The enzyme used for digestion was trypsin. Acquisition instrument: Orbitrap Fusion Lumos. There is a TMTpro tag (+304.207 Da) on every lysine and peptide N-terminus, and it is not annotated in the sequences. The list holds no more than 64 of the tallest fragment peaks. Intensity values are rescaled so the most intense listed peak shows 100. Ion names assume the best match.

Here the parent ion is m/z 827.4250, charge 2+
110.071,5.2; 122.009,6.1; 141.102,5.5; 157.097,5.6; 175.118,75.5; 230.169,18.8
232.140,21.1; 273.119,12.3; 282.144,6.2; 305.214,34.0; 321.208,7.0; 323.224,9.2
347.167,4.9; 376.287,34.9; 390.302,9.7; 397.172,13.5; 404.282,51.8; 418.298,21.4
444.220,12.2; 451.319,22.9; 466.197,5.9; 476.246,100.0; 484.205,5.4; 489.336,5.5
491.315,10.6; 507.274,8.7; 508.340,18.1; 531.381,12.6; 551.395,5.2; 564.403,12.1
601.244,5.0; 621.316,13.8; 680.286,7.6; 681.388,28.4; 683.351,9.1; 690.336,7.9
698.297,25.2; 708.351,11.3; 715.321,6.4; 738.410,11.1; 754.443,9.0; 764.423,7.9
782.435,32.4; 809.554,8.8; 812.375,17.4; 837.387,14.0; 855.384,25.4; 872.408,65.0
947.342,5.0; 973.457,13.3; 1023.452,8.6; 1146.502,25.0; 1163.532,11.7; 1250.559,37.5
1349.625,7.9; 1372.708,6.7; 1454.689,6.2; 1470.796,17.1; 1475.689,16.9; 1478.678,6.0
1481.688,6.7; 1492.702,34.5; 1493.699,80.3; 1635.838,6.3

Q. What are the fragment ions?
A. 175.118 (y1 +R), 476.246 (y4 +SVD), 872.408 (y8), 973.457 (y9 +T), 1163.532 (y10 +W(kyn)), 1250.559 (y11 +S), 404.282 (b1 +V), 491.315 (b2 +S), 681.388 (b3 +W(kyn)), 782.435 (b4 +T), 273.119 (y2-NH3), 855.384 (y8-NH3), 1146.502 (y10-NH3), 764.423 (b4-H2O), 376.287 (a1), 754.443 (a4), 282.144 (internal PPS), 397.172 (internal PPSD), 484.205 (internal PPSDS), 601.244 (internal PSDSVD), 305.214 (cleaved tag)

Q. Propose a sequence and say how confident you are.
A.
#1 VSW(kyn)TPPSDSVDR: good, 90%

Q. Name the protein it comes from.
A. Collagen alpha-1(XII) chain (Col12a1, Q60847), residues 1403 to 1414.

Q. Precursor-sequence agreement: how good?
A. Theory gives m/z 827.4238; the error is then +1.4 ppm.

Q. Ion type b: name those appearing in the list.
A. b1, b2, b3 and b4.

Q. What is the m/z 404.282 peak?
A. Assignment for m/z 404.282: b1, i.e. the first residue (V), charge 1+.